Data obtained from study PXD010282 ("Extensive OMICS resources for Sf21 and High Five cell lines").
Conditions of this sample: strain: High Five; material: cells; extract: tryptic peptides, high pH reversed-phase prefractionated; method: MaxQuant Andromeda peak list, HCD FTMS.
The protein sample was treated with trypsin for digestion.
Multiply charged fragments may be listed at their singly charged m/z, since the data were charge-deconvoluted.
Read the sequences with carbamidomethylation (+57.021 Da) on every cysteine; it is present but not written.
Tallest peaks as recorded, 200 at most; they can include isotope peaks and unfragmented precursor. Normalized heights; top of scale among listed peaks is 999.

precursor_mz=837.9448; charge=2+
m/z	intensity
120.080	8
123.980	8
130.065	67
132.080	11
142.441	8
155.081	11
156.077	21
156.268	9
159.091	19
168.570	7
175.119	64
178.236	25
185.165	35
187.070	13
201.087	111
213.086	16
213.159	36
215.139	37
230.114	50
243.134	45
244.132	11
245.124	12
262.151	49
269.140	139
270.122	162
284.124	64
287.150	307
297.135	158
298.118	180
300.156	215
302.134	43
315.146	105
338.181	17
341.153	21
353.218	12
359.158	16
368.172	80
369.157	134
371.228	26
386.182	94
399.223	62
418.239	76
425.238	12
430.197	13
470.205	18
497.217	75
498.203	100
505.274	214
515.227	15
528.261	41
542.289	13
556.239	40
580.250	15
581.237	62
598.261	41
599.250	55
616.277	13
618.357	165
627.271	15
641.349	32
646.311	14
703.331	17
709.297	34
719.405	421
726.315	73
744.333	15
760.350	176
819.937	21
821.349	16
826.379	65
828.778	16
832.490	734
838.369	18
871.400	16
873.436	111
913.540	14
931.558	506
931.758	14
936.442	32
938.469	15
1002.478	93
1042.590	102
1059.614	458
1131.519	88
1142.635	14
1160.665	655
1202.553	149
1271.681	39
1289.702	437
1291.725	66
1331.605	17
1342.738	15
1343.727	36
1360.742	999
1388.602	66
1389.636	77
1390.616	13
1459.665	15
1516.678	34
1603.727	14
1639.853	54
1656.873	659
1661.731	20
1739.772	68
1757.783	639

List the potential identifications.
QWAETQVLTLSGVSR - 0.99

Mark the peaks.
1360.742	y13
832.490	y8
1160.665	y11
931.558	y9
1059.614	y10
1289.702	y12
719.405	y7
287.150	a2
505.274	y5
298.118	b2-NH3
618.357	y6
297.135	b2-H2O
369.157	b3-NH3
201.087	int(AE)
315.146	b2
1042.590	y10-NH3
498.203	b4-NH3
386.182	b3
368.172	b3-H2O
418.239	y4
497.217	b4-H2O
726.315	b6-H2O
826.379	b7-NH3
284.124	int(AET-H2O)
175.119	y1
599.250	b5-NH3
230.114	int(TQ)
262.151	y2
302.134	int(AET)
598.261	b5-H2O
215.139	int(LT)
1343.727	y13-NH3
213.159	int(VL)
185.165	int(VL-CO)
159.091	imm W
359.158	int(ETQ)
515.227	b4
938.469	b8-H2O
744.333	b6
1342.738	y13-H2O
913.540	y9-H2O
616.277	b5
430.197	int(AETQ)
245.124	y2-NH3

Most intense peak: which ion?
It is y13 at m/z 1360.742: the last 13 residues (AETQVLTLSGVSR), charge 1+.